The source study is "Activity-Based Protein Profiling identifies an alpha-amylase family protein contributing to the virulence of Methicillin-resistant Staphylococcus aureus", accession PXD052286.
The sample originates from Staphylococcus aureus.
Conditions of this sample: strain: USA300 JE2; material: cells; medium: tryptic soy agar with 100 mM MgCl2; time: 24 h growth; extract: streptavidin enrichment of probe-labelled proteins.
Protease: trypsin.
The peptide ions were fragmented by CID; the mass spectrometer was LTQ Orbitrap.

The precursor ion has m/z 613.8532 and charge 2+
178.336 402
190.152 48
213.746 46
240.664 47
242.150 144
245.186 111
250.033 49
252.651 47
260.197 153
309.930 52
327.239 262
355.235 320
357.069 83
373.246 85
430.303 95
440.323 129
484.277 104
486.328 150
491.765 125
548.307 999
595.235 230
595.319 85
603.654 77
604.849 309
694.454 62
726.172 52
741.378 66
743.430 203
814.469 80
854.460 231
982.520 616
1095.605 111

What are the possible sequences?
VVDVAEQIGALL (confident)

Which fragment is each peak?
  242.150 internal IGA
  245.186 y2
  355.235 y4-H2O
  373.246 y4
  484.277 b5
  486.328 y5
  604.849 prec-H2O++
  741.378 b7
  743.430 y7
  814.469 y8
  854.460 b8
  982.520 b10
  1095.605 b11

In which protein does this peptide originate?
Glyceraldehyde-3-phosphate dehydrogenase 2 (gapA2, P64180), residues 321 to 332.

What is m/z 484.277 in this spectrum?
Peak at m/z 484.277, assigned b5: the first 5 residues (VVDVA), charge 1+.

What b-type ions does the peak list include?
b5, b7, b8, b10 and b11.